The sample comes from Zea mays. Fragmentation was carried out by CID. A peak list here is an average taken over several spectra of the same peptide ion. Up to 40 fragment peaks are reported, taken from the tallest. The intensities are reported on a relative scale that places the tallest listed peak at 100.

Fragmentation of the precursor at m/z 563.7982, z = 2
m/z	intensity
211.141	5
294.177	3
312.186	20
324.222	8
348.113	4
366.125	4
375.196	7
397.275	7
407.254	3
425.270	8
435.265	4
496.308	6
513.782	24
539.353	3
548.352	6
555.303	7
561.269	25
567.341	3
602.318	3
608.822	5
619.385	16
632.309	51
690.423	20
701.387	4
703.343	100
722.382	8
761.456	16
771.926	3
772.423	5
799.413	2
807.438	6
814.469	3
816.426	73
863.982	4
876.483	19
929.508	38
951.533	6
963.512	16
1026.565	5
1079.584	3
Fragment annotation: y6 = 690.42 | y8 = 876.48 | y7 = 761.46 | y9 = 963.51 | y5 = 619.39 | y4 = 548.35 | b3 = 366.13 | b3-H2O = 348.11 | y3 = 435.27
Hits: {"YSDAAALFLR": "firm, 99%"}
Molecular formula: C52H79N13O15 | Share of listed intensity explained: 19% | Order not fixed by the main ion series: F8-R10